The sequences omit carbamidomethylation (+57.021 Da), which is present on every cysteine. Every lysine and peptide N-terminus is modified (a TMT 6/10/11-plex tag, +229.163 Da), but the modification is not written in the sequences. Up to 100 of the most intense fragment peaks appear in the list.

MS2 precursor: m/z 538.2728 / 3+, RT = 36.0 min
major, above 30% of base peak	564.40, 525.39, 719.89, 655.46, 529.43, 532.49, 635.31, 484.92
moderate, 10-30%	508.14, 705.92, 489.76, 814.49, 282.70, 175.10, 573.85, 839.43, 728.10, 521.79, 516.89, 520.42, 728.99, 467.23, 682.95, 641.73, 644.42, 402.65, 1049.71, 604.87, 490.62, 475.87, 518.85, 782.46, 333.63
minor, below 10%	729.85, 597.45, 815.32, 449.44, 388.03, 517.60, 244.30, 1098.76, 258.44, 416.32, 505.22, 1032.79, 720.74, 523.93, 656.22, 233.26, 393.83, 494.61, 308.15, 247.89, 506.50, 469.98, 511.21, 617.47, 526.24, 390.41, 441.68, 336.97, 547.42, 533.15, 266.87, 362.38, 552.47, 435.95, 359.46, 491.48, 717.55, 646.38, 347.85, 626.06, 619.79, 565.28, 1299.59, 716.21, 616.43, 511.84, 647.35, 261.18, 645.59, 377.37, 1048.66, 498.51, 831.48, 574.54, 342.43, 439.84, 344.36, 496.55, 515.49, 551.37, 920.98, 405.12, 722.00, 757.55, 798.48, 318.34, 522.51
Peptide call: REVCGFAPYER [secure]
Molecular formula: C68[13C]4H110N19[15N]O20S; Explained intensity: 44%; Source protein: Large ribosomal subunit protein eL36 (Rpl36, P47964); Species: Mus musculus; Observed mass: 1611.797 Da; Cleavage: one end was not made by the enzyme; Order not shown by the fragments: R1-C4
Annotation:
y_4	564.40
b_7++	525.39
b_10++	719.89
b_9++	655.46
precursor-H2O+++	532.49
y_5	635.31
b_6++	489.76
y_4++	282.70
y_1	175.10
b_8++	573.85
y_7	839.43
y_3	467.23
y_6	782.46
b_3-NH3	597.45
b_5++	416.32
y_4 M+1	565.28
b_5	831.48
y_5++	318.34

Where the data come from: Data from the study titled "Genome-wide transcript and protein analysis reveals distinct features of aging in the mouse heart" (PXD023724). Taxonomy: Mus musculus. Conditions of this sample: strain: Diversity Outbred; material: heart; mixed in run: 10 mice of ages 6, 12 and 18 months, both sexes. Cleavage enzyme: trypsin. Instrument and fragmentation method: Orbitrap Fusion, CID. Expect fragment mass errors of up to 0.5 m/z.